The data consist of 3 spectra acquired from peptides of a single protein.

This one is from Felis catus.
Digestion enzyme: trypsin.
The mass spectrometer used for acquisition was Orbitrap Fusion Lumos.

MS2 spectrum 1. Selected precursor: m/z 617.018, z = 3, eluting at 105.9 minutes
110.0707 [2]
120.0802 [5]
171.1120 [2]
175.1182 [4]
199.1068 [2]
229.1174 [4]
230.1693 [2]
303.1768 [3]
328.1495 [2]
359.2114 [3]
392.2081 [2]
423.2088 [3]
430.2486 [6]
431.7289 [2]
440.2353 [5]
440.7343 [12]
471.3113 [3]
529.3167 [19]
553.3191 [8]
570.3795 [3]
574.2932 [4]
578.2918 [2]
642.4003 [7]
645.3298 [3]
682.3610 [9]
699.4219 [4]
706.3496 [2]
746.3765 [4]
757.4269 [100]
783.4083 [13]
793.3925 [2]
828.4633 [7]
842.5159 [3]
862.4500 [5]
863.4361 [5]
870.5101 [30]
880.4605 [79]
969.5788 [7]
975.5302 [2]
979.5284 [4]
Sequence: (tmt)-EAVLDIVPTEIHQR (high, 99%)
Annotation:
110.0707: immonium H
171.1120: int AV
175.1182: y1
199.1068: int PT
229.1174: int LD
230.1693: tag ion
303.1768: y2
328.1495: int PTE
359.2114: b1
392.2081: y6(2+)
423.2088: y3-NH3
430.2486: b2
431.7289: y7-H2O(2+)
440.2353: y3
440.7343: y7(2+)
529.3167: b3
553.3191: y4
578.2918: int PTEIH
642.4003: b4
682.3610: y5
706.3496: int PTEIHQ
757.4269: b5
783.4083: y6
842.5159: a6
862.4500: y7-H2O
863.4361: y7-NH3
870.5101: b6
880.4605: y7
969.5788: b7
979.5284: y8
Probable co-eluting peptide: (tmt)-QLVEEFQTAGGVGER, 3+, precursor 616.99. Ions: b2 471.3113, b3 570.3795, y6 574.2932, y7 645.3298, b4 699.4219, y8 746.3765, b5 828.4633, b6 975.5302

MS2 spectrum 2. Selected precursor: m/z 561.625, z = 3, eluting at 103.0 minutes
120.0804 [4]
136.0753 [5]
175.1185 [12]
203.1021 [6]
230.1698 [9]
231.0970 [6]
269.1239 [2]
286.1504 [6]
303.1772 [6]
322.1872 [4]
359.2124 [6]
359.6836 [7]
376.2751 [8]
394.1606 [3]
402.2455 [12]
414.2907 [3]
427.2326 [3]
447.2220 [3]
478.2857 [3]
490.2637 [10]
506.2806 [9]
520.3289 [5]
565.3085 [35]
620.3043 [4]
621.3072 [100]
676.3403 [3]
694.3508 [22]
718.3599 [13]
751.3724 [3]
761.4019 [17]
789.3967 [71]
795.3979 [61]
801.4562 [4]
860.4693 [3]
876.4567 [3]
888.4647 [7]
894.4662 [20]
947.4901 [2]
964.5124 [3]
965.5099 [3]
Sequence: (tmt)-EFDPAVTEYVQR (high, 99%)
Annotation:
120.0804: immonium F
136.0753: immonium Y
175.1185: y1
203.1021: int TE-CO
230.1698: tag ion
231.0970: int TE
286.1504: y2-NH3
303.1772: y2
359.2124: b1
394.1606: int TEY
402.2455: y3
478.2857: a2
506.2806: b2
565.3085: y4
621.3072: b3
676.3403: y5-H2O
694.3508: y5
718.3599: b4
761.4019: a5
789.3967: b5
795.3979: y6
860.4693: a6
876.4567: y7-H2O
888.4647: b6
894.4662: y7
947.4901: y8-H2O
965.5099: y8

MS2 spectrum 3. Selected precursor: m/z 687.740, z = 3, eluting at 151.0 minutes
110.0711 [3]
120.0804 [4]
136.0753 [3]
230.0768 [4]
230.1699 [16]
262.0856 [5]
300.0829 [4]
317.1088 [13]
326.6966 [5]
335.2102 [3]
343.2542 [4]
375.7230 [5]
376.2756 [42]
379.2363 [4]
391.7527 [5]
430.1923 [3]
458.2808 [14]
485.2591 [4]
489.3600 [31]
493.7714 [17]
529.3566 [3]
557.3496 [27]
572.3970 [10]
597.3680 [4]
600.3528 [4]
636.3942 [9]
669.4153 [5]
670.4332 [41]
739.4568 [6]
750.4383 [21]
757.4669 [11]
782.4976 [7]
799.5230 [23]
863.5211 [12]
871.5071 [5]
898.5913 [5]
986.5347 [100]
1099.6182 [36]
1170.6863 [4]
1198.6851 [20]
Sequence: (tmt)-LDVLSNDLVINM(ox)LK(tmt) (high, 99%)
Annotation:
230.0768: int ND
230.1699: tag ion
262.0856: int NM(ox)
317.1088: int SND
343.2542: b1
375.7230: y4(2+)
376.2756: y1
430.1923: int LSND
458.2808: b2
489.3600: y2
529.3566: a3
557.3496: b3
572.3970: y3-CH4SO
636.3942: y3
670.4332: b4
739.4568: b5-H2O
750.4383: y4
757.4669: b5
799.5230: y5-CH4SO
863.5211: y5
871.5071: b6
898.5913: y6-CH4SO
986.5347: b7
1099.6182: b8
1170.6863: a9
1198.6851: b9

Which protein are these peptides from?
Fructose-1,6-bisphosphatase 1 (FBP1, A0ABI7WF20).

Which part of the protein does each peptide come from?
LDVLSNDLVINMLK (74-87), EFDPAVTEYVQR (219-230), EAVLDIVPTEIHQR (301-314).

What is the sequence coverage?
Covered: 40 of 338 residues = 12%.